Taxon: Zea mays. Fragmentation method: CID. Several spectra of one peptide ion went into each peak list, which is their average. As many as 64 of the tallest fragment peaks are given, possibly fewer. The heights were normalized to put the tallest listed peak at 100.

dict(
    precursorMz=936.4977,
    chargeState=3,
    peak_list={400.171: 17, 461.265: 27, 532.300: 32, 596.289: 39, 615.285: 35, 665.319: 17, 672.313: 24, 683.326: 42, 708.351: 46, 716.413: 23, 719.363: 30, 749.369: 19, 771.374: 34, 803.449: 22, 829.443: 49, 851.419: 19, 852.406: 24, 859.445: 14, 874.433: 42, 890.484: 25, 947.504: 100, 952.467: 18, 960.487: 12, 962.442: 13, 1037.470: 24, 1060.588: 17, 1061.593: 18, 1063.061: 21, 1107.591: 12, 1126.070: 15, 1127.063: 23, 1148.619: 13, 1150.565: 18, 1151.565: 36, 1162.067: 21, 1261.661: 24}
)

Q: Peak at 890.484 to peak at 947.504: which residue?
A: The separation is 57.020, consistent with glycine (G) at residue mass 57.021.

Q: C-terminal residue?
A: Lysine (K)

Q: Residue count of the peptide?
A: Residue count: 29.

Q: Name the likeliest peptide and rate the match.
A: DVQGPVSPAEGLPSVLNSIGSSAIASNIK
Certainty: 99%
Competing matches: -

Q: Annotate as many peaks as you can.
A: 947.50 [y10], 829.44 [y17++], 683.33 [b7], 596.29 [b6], 532.30 [y5], 461.27 [y4], 890.48 [y9], 1261.66 [y13], 1037.47 [b11], 716.41 [y7], 803.45 [y8], 1063.06 [y22++], 851.42 [b9], 1150.57 [b12], 1061.59 [y11 M+1], 1060.59 [y11], 400.17 [b4], 665.32 [b7-H2O], 962.44 [b10-H2O]

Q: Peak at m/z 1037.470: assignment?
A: mz=1037.470; ion=b11; description=the first 11 residues (DVQGPVSPAEG), charge 1+

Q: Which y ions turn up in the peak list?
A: y4, y5, y7, y8, y9, y10, y11, y13, y17 and y22.

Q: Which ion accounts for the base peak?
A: For m/z 947.504, the assignment is y10: the last 10 residues (GSSAIASNIK), charge 1+.

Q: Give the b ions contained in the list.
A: b4, b6, b7, b9, b11 and b12.